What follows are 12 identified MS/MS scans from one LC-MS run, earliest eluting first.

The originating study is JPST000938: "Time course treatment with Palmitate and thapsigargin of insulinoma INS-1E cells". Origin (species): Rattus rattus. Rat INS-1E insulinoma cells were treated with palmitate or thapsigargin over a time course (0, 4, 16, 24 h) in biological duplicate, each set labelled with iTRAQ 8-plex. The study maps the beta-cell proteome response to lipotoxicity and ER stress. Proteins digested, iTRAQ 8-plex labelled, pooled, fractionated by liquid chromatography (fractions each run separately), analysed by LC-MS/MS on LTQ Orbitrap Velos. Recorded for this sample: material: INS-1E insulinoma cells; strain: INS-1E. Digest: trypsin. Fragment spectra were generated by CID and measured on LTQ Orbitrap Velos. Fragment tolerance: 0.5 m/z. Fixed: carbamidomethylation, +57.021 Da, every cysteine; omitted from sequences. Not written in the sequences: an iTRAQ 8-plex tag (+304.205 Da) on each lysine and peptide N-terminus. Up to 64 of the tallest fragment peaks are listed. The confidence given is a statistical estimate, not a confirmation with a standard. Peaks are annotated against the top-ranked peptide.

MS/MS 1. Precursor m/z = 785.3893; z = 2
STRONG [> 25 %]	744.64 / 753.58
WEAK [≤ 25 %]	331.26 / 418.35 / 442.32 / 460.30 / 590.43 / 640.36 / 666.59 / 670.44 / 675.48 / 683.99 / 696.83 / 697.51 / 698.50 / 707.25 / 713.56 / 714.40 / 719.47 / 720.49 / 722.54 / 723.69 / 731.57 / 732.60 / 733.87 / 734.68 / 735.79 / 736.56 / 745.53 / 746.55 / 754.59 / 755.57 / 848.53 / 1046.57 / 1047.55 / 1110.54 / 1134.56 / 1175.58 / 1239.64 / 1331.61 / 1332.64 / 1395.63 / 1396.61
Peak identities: y2 (331.26) | y3 (460.30) | b1 (418.35) | b3 (590.43) | b4 (719.47) | b5 (848.53) | b7 (1110.54) | b8 (1239.64) | b9 (1395.63) | b4 13C (720.49) | b9 13C (1396.61)
Assignment: LTAEEM[Oxidation]DERR
Conf.: 90%
Molecular formula: C56[13C]7H108N19[15N]O24S
Mass error: -8.3 ppm
Backbone bonds with an ion: 7 of 9

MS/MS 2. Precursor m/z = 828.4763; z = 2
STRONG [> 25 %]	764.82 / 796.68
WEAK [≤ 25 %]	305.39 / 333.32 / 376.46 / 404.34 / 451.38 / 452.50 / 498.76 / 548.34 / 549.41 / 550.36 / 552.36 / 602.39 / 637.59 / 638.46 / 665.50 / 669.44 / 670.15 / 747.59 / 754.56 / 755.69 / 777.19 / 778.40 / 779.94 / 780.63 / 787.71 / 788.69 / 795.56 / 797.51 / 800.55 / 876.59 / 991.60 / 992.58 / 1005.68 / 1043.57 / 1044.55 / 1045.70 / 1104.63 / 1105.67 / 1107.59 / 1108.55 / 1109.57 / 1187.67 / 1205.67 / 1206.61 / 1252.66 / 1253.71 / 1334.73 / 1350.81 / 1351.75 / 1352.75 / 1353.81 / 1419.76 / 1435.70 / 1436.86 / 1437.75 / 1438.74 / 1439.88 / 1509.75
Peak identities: y1 (451.38) | y3 (665.50) | y8 (1252.66) | b1 (404.34) | b6 (991.60) | b7 (1104.63) | b8 (1205.67) | b3-NH3 (602.39) | y1 13C (452.50) | b6 13C (992.58) | b7 13C (1105.67) | b8 13C (1206.61) | y8 13C (1253.71)
Assignment: VSQQEDITK
Conf.: 90%
Molecular formula: C57[13C]14H122N18[15N]2O24
Mass error: +1.8 ppm
Backbone bonds with an ion: 4 of 8

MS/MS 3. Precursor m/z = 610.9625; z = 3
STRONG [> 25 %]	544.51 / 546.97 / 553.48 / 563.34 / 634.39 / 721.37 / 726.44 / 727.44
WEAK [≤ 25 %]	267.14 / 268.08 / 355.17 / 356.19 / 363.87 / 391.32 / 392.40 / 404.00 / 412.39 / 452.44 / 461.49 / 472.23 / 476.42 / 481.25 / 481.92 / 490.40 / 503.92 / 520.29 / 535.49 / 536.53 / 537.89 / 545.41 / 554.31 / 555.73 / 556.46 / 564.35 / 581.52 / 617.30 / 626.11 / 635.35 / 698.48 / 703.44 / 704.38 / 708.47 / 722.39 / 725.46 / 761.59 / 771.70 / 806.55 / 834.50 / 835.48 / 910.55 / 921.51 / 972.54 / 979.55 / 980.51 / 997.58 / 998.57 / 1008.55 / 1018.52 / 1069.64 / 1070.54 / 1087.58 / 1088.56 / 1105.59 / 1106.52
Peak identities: y3 (391.32) | y4 (520.29) | y5 (634.39) | y6 (721.37) | y7 (834.50) | y8 (921.51) | y8++ (461.49) | y9 (1008.55) | y10 (1105.59) | y10++ (553.48) | b3 (563.34) | b4 (726.44) | b4++ (363.87) | b5++ (412.39) | b6 (910.55) | b7 (997.58) | y5-NH3 (617.30) | y6-H2O (703.44) | y6-NH3 (704.38) | y10-H2O (1087.58) | y10-H2O++ (544.51) | b4-H2O (708.47) | b5-NH3 (806.55) | b7-H2O (979.55) | b7-H2O++ (490.40) | b8-H2O++ (546.97) | a4 (698.48) | b3 13C (564.35) | y5 13C (635.35) | y6 13C (722.39) | b4 13C (727.44) | y7 13C (835.48) | b7 13C (998.57) | y10 13C (1106.52)
Assignment: SGNYPSSLSNETDR
Conf.: 99%
Molecular formula: C68[13C]7H119N22[15N]O30
Mass error: -2.3 ppm
Backbone bonds with an ion: 9 of 13

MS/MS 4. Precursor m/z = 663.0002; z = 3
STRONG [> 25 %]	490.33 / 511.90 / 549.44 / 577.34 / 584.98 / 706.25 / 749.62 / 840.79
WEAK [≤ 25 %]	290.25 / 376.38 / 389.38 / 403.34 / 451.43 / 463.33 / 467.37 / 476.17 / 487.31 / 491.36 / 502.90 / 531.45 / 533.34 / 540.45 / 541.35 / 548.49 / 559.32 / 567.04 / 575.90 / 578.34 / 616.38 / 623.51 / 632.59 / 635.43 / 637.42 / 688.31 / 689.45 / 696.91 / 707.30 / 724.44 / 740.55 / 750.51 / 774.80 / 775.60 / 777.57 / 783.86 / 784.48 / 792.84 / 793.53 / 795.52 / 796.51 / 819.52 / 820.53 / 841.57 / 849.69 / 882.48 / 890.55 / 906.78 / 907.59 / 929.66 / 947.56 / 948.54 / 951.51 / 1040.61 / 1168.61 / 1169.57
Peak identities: y2 (290.25) | y3 (403.34) | y4 (490.33) | y5 (577.34) | y7 (819.52) | y8 (890.55) | y9 (947.56) | b1 (376.38) | b2 (463.33) | b4 (637.42) | b5 (724.44) | b6 (795.52) | b7 (882.48) | b9 (1040.61) | b10++ (549.44) | b11 (1168.61) | b11++ (584.98) | b14++ (749.62) | b16++ (849.69) | y5-H2O (559.32) | y6-H2O (688.31) | b6-H2O (777.57) | b8-H2O (951.51) | b9-H2O++ (511.90) | b10-H2O++ (540.45) | b11-H2O++ (575.90) | b13-H2O++ (696.91) | b14-H2O++ (740.55) | b16-H2O++ (840.79) | y13++ or b12-H2O++ (632.59) | b13++ or y6 (706.25) | y4 13C (491.36) | y5 13C (578.34) | b6 13C (796.51) | y7 13C (820.53) | y9 13C (948.54) | b11 13C (1169.57)
Assignment: ASSSSASSAGALESSLDR
Conf.: 99%
Molecular formula: C72[13C]7H135N24[15N]O34
Mass error: -1.0 ppm
Backbone bonds with an ion: 13 of 17

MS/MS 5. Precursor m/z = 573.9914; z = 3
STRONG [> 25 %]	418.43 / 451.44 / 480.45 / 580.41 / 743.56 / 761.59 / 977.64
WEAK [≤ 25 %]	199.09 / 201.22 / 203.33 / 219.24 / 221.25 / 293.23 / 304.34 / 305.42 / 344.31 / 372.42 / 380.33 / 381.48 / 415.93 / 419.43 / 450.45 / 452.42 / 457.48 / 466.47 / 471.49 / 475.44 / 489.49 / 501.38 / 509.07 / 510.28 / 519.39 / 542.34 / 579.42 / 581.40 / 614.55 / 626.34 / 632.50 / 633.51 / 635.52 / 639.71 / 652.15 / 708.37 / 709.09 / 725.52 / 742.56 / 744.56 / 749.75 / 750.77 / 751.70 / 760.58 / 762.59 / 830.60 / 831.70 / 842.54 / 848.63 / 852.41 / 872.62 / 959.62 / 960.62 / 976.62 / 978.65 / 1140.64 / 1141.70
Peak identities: y1 (451.44) | y2 (580.41) | y3 (743.56) | y4 (872.62) | y5++ (480.45) | y8++ (652.15) | b1 (418.43) | b2 (519.39) | b3 (632.50) | b4 (761.59) | b4++ (381.48) | b5 (848.63) | b6 (977.64) | b6++ (489.49) | b7 (1140.64) | b8++ (635.52) | y3-H2O (725.52) | b2-H2O (501.38) | b3-H2O (614.55) | b5-H2O (830.60) | b5-H2O++ (415.93) | y3++ or b4-H2O++ (372.42) | b1 13C (419.43) | y1 13C (452.42) | y2 13C (581.40) | b3 13C (633.51) | y3 13C (744.56) | b4 13C (762.59) | b5-H2O 13C (831.70) | b6 13C (978.65) | b7 13C (1141.70)
Assignment: ITLESEYEK
Conf.: 99%
Molecular formula: C63[13C]14H126N16[15N]2O25
Mass error: -1.6 ppm
Backbone bonds with an ion: 8 of 8

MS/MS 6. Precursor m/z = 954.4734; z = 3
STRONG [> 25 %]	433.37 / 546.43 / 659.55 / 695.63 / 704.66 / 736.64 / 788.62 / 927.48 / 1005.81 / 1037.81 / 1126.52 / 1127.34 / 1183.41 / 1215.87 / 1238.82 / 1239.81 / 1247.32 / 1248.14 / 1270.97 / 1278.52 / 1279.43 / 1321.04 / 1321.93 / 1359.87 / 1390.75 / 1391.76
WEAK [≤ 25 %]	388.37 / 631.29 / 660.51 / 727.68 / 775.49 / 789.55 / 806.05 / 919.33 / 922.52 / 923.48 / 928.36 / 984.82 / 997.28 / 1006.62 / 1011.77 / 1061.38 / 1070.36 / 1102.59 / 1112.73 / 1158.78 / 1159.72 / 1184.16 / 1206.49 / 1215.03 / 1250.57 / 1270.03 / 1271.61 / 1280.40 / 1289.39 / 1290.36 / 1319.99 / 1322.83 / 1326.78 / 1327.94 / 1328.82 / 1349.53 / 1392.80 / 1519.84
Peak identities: y3 (388.37) | y13++ (736.64) | y18++ (1037.81) | y20++ (1158.78) | y21++ (1215.03) | b1 (433.37) | b2 (546.43) | b3 (659.55) | b4 (788.62) | b6 (984.82) | b7 (1112.73) | b9 (1390.75) | b10 (1519.84) | y7-NH3 (775.49) | y8-NH3 (922.52) | b3 13C (660.51) | b4 13C (789.55) | b9 13C (1391.76)
Assignment: QLIEPVQYDEQGM[Oxidation]AFSTSEGRR
Conf.: 90%
Molecular formula: C115[13C]7H193N34[15N]O42S
Mass error: +0.5 ppm
Backbone bonds with an ion: 9 of 21

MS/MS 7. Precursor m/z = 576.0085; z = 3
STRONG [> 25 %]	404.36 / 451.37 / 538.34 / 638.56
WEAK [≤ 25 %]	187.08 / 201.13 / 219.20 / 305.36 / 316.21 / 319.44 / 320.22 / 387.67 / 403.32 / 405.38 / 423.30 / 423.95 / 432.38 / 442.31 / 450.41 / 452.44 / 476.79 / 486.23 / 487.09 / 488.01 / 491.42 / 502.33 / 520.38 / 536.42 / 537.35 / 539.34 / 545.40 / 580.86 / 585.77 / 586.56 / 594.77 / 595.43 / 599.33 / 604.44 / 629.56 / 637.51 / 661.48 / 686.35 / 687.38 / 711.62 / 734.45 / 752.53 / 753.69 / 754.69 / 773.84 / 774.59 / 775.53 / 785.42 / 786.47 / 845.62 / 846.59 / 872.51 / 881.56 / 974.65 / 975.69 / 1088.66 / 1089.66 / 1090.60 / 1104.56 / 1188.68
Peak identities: y1 (451.37) | y2 (538.34) | y3 (637.51) | y4 (752.53) | y5 (881.56) | y6++ (476.79) | b1 (404.36) | b2 (491.42) | b3 (604.44) | b4 (661.48) | b5 (774.59) | b6 (845.62) | b6++ (423.30) | b7 (974.65) | b7++ (488.01) | b8 (1089.66) | b8++ (545.40) | b9 (1188.68) | b9++ (594.77) | b10++ (638.56) | y4-H2O (734.45) | b8-H2O++ (536.42) | b10-H2O++ (629.56) | b1 13C (405.38) | y1 13C (452.44) | y2 13C (539.34) | y4 13C (753.69) | b5 13C (775.53) | b6 13C (846.59) | b7 13C (975.69) | b8 13C (1090.60)
Assignment: VSLGLAEDVSK
Conf.: 99%
Molecular formula: C62[13C]14H132N18[15N]2O24
Mass error: -5.6 ppm
Backbone bonds with an ion: 10 of 10

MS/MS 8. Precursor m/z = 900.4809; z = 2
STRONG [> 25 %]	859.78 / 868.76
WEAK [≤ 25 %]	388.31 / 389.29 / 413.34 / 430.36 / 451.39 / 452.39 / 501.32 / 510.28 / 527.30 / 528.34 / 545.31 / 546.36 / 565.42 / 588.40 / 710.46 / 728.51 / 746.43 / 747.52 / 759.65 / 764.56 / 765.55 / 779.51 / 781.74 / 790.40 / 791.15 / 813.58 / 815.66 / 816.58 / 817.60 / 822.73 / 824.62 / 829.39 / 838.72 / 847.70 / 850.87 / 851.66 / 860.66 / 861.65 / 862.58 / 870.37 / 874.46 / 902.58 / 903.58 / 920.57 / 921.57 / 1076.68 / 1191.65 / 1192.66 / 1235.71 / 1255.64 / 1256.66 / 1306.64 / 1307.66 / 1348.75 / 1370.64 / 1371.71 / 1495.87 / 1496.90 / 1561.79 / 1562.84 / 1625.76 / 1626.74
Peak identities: y3 (430.36) | y4 (545.31) | y7 (920.57) | b1 (452.39) | b8 (1255.64) | b9 (1370.64) | y4-H2O (527.30) | y7-H2O (902.58) | y4 13C (546.36) | y7 13C (921.57) | b8 13C (1256.66) | b9 13C (1371.71)
Assignment: M[Oxidation]LSLDFLDDVRR
Conf.: 90%
Molecular formula: C71[13C]7H130N21[15N]O24S
Mass error: -4.5 ppm
Backbone bonds with an ion: 4 of 11

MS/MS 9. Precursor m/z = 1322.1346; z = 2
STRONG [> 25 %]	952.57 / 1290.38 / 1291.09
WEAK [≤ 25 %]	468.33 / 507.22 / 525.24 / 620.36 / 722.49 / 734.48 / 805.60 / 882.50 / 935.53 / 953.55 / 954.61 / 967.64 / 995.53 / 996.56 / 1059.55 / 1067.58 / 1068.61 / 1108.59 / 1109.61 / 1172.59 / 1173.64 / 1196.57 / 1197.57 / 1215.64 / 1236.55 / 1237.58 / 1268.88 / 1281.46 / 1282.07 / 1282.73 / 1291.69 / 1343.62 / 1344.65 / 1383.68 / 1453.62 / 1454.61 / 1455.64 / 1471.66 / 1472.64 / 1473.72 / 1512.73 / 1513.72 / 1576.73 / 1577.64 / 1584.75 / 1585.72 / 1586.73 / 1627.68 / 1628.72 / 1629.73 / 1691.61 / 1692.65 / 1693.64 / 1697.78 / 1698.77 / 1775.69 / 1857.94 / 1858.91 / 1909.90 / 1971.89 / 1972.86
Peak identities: y5 (620.36) | y6 (734.48) | y7 (805.60) | y8 (952.57) | y9 (1067.58) | y10 (1196.57) | y11 (1343.62) | y12 (1471.66) | y13 (1584.75) | y14 (1697.78) | y15 (1857.94) | y16 (1971.89) | b1 (468.33) | b6 (1059.55) | b7 (1172.59) | b10 (1576.73) | b13 (1909.90) | y8-NH3 (935.53) | y12-H2O (1453.62) | y12-NH3 (1454.61) | b8-H2O (1282.73) | y8 13C (953.55) | y9 13C (1068.61) | b7 13C (1173.64) | y10 13C (1197.57) | y11 13C (1344.65) | y12-NH3 13C (1455.64) | y12 13C (1472.64) | y13 13C (1585.72) | y14 13C (1698.77) | y15 13C (1858.91) | y16 13C (1972.86)
Assignment: YGM[Oxidation]NCLIQFEDFANLNAFR
Conf.: 99%
Molecular formula: C111[13C]7H175N30[15N]O34S2
Mass error: -0.7 ppm
Backbone bonds with an ion: 13 of 18

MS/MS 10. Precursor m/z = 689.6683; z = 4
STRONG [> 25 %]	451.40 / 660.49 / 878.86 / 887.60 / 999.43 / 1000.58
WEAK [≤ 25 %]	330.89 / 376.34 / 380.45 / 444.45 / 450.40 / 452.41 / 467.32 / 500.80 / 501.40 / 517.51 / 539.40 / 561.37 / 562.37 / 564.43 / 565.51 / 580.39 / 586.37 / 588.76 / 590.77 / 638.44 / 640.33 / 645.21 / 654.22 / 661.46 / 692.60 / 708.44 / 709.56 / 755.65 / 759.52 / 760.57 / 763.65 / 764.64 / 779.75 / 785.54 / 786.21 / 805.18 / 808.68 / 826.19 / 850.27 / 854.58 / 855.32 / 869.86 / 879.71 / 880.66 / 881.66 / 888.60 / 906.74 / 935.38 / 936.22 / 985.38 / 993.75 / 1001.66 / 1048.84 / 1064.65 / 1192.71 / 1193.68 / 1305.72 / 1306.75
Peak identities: y1 (451.40) | y2 (564.43) | y3 (692.60) | y4 (763.65) | y14++ (878.86) | y15++ (935.38) | y16++ (999.43) | b1 (376.34) | b3 (561.37) | b4 (660.49) | b4++ (330.89) | b5 (759.52) | b5++ (380.45) | b6 (887.60) | b6++ (444.45) | b7++ (500.80) | b12++ (755.65) | b13++ (805.18) | b14++ (854.58) | y1 13C (452.41) | b3 13C (562.37) | y2 13C (565.51) | b4 13C (661.46) | b5 13C (760.57) | y4 13C (764.64) | b6 13C (888.60)
Assignment: AGQVVQIPVAEIVVGDIAQIK
Conf.: 99%
Molecular formula: C111[13C]14H215N31[15N]2O35
Mass error: -1.0 ppm
Backbone bonds with an ion: 13 of 20

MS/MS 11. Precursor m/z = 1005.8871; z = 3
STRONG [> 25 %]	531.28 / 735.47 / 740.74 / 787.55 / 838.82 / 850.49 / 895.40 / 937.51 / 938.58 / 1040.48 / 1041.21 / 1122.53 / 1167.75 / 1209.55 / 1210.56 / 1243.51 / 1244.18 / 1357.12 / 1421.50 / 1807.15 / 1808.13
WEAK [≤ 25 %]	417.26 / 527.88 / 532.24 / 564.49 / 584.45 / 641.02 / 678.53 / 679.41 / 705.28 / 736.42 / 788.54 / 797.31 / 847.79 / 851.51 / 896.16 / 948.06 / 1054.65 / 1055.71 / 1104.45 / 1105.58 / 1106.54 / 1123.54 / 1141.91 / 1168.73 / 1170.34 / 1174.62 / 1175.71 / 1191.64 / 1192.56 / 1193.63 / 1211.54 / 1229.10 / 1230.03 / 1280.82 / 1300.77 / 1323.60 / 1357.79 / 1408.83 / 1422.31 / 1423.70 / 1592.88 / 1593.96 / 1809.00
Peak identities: y3 (417.26) | y4 (531.28) | y5 (678.53) | y6 (735.47) | y7 (850.49) | y8 (937.51) | y10 (1122.53) | y11 (1209.55) | y13 (1423.70) | b5 (787.55) | b8 (1054.65) | b8++ (527.88) | b9 (1167.75) | b9++ (584.45) | b10 (1280.82) | b10++ (641.02) | b11 (1408.83) | b12++ (740.74) | b13 (1592.88) | b13++ (797.31) | b14++ (847.79) | b15 (1807.15) | b18++ (1040.48) | b22++ (1243.51) | b24++ (1357.12) | b25++ (1421.50) | y10-NH3 (1105.58) | y11-H2O (1191.64) | y11-NH3 (1192.56) | b14-H2O++ (838.82) | b15-H2O++ (895.40) | y4 13C (532.24) | y6 13C (736.42) | b5 13C (788.54) | y7 13C (851.51) | y8 13C (938.58) | b8 13C (1055.71) | y10-NH3 13C (1106.54) | y10 13C (1123.54) | b9 13C (1168.73) | y11-NH3 13C (1193.63) | y11 13C (1210.56) | b13 13C (1593.96) | b15 13C (1808.13)
Assignment: TLGPNPGLILQALTLSNASDGFNLER
Conf.: 99%
Molecular formula: C126[13C]7H219N36[15N]O42
Mass error: +1.7 ppm
Backbone bonds with an ion: 18 of 25

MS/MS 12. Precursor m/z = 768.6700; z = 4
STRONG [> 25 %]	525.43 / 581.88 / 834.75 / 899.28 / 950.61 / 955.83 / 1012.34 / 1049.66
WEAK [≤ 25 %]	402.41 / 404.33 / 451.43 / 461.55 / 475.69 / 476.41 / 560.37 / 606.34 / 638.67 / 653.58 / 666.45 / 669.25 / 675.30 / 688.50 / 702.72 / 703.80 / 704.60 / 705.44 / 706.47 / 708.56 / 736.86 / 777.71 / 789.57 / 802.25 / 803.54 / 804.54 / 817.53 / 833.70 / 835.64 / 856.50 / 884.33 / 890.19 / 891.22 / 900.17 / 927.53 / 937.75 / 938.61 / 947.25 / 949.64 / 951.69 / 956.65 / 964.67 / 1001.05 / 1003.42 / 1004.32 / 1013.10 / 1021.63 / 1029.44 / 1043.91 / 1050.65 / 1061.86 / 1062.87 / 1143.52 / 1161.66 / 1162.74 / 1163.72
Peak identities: y12++ (703.80) | y13++ (777.71) | y14++ (834.75) | y15++ (899.28) | y16++ (955.83) | y17++ (1012.34) | y17+++ (675.30) | y18++ (1061.86) | b1 (404.33) | b2 (461.55) | b3 (560.37) | b4 (688.50) | b5 (803.54) | b6 (950.61) | b7 (1049.66) | b7++ (525.43) | b8 (1162.74) | b8++ (581.88) | b9++ (638.67) | b12++ (833.70) | b14++ (927.53) | y15-H2O++ or y23+++ (890.19) | b5 13C (804.54) | b6 13C (951.69) | b7 13C (1050.65) | b8 13C (1163.72)
Assignment: VGVQDFVLLENFTSEAAFIENLRR
Conf.: 90%
Molecular formula: C132[13C]7H219N36[15N]O41
Mass error: +3.7 ppm
Backbone bonds with an ion: 13 of 23